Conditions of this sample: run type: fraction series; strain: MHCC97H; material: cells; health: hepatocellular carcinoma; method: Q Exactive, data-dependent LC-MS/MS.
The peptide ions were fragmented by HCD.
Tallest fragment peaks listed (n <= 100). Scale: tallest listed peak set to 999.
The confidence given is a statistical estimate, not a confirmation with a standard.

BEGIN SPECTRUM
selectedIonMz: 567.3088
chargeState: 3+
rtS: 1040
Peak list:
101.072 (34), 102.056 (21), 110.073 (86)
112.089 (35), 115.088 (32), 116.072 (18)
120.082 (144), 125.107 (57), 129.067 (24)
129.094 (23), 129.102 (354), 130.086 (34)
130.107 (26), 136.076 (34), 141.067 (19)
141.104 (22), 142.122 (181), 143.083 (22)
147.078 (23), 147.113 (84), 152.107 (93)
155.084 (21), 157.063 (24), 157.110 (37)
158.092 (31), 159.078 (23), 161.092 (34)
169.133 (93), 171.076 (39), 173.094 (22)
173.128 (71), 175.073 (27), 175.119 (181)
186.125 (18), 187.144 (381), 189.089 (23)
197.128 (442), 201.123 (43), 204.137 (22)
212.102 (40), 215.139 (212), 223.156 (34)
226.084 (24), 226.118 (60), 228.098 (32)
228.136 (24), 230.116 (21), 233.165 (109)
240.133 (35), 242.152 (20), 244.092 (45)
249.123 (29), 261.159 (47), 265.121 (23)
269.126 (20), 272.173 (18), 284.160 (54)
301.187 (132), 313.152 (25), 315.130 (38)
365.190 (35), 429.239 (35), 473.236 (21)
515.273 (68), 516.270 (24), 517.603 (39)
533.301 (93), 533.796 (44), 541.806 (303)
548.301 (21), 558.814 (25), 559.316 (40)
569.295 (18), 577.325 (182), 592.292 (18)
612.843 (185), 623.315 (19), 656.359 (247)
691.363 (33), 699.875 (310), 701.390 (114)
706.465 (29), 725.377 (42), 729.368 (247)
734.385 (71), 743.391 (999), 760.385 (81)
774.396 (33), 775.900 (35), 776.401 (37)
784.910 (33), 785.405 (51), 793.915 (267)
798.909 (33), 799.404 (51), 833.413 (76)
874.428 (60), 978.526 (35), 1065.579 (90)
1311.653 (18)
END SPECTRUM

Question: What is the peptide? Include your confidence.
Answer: LTSSSAAPQRPISTQR
ID confidence: almost certain, 99%

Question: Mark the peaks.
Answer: y14(2+) = 743.391; b2-18 = 197.128; a2 = 187.144; y13(2+) = 699.875; y9(2+) = 541.806; y15(2+) = 793.915; y12(2+) = 656.359; b2 = 215.139; y11(2+) = 612.843; y10(2+) = 577.325; y1 = 175.119; y6 = 701.390; y9-17 = 1065.579; int. IS-28 = 173.128; y14-18(2+) = 734.385; int. PQ = 226.118; b3-18 = 284.160; y15-17(2+) = 785.405; int. IS = 201.123; int. TS-18 = 171.076; y1-18 = 157.110; int. AAP = 240.133; int. TS-28 = 161.092; y15-18(2+) = 784.910; y13-17(2+) = 691.363; y1-17 = 158.092; int. SS = 175.073; int. TS = 189.089; int. SS-28 = 147.078; int. AA = 143.083

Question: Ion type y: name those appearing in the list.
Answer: y1, y6, y9, y10, y11, y12, y13, y14 and y15.

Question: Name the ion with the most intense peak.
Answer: The m/z 743.391 peak is y14(2+), meaning the last 14 residues (SSSAAPQRPISTQR), charge 2+.